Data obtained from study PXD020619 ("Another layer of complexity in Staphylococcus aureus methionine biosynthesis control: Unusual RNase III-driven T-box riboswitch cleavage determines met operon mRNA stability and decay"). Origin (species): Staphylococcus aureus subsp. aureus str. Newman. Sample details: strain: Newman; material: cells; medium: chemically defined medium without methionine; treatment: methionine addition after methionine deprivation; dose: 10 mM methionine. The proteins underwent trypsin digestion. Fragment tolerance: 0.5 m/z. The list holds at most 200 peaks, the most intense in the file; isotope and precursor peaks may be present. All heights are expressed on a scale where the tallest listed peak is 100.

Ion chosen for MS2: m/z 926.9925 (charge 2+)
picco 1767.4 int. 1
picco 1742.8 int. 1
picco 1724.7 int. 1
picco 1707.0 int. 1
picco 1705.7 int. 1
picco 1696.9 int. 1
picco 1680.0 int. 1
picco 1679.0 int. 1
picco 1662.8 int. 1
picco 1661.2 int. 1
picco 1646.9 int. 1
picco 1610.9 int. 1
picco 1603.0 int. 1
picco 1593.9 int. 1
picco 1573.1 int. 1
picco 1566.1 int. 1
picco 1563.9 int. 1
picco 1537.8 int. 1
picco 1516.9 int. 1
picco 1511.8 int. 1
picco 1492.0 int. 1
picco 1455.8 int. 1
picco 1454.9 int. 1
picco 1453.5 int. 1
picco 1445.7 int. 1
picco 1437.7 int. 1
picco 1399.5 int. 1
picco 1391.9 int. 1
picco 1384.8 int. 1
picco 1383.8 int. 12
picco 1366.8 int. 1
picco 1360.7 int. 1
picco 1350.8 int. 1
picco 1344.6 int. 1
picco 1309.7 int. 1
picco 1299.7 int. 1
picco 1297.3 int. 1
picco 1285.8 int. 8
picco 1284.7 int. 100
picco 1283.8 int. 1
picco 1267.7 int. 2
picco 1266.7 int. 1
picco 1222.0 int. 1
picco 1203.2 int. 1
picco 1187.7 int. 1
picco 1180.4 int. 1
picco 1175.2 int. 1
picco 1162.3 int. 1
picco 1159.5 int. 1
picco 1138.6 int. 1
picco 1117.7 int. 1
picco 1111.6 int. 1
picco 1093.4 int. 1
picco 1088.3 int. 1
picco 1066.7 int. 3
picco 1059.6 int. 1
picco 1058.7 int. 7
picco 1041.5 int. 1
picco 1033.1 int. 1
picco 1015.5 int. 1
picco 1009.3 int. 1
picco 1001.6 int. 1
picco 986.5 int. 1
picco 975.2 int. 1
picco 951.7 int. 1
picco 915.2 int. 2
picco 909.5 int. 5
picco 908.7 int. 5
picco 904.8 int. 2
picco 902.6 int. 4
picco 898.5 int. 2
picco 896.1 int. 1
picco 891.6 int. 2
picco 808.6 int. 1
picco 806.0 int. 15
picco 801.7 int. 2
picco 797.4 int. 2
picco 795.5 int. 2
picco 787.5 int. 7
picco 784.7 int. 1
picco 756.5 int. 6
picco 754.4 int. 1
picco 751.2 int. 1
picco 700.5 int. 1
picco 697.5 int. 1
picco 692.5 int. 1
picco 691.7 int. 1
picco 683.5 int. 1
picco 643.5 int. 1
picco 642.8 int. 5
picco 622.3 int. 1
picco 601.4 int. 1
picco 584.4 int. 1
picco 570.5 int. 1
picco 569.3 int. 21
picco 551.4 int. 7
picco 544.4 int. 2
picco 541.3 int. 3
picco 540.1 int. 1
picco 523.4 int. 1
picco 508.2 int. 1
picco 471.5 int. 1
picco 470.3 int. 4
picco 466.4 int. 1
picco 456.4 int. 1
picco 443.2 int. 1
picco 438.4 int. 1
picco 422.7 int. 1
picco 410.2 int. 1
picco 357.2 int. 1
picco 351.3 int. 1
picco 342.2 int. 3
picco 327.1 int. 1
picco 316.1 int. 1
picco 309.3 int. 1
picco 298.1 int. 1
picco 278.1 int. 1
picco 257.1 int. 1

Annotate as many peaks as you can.
y6 787.5
y7 +D 902.6
y9 +GV 1058.7
y11 +PE 1284.7
y11^2 642.8
y12 +V 1383.8
y13^2 +K 756.5
y14^2 +V 806.0
b3 +LEV 342.2
b4 +K 470.3
b5 +V 569.3
b7 +PE 795.5
b10 +GVD 1066.7
b5-18 551.4
a5 541.3
b5 isotope 570.5
y9 isotope 1059.6
y11 isotope 1285.8
y12 isotope 1384.8

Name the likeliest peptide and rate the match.
1) LEVKVPEGVDNEQQIR (secure)

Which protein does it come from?
Chaperone protein DnaJ (dnaJ, A6QHC2), residues 221 to 236.

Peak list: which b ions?
b3, b4, b5, b7 and b10.